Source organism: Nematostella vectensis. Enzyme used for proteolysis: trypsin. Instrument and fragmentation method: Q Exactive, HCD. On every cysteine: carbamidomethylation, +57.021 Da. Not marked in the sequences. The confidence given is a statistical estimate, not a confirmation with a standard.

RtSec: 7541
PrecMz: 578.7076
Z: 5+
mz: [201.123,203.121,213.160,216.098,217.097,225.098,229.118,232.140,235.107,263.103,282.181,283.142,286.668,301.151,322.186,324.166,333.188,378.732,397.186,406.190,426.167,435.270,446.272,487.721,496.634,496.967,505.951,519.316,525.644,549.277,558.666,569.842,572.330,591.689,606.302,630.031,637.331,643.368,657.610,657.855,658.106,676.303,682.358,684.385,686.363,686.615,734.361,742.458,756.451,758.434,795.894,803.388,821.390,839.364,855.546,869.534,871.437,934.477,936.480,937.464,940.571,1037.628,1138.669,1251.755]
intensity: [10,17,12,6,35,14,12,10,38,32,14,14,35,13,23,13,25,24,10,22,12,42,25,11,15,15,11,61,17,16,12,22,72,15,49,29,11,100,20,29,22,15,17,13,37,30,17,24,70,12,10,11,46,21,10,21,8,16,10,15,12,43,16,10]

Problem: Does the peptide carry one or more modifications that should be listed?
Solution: No, none to report.

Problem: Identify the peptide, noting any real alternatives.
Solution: FDGNKNYYDVVSHVITPAIIAHFIR (99%)

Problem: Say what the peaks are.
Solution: 435.270 (y3) | 572.330 (y4) | 286.668 (y4²⁺) | 643.368 (y5) | 322.186 (y5²⁺) | 756.451 (y6) | 378.732 (y6²⁺) | 869.534 (y7) | 940.571 (y8) | 1037.628 (y9) | 519.316 (y9²⁺) | 1138.669 (y10) | 569.842 (y10²⁺) | 1251.755 (y11) | 496.634 (y13³⁺) | 525.644 (y14³⁺) | 558.666 (y15³⁺) | 591.689 (y16³⁺) | 630.031 (y17³⁺) | 684.385 (y18³⁺) | 263.103 (b2) | 676.303 (b6) | 839.364 (b7) | 235.107 (a2) | 213.160 (internal VI) | 225.098 (internal SH) | 282.181 (internal PAI) | 324.166 (internal VSH) | 496.967 (y13³⁺ M+1)

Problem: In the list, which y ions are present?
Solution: y3, y4, y5, y6, y7, y8, y9, y10, y11, y13, y14, y15, y16, y17 and y18.

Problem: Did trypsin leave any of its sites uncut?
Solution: n = 1; after K5.

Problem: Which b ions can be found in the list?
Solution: b2, b6 and b7.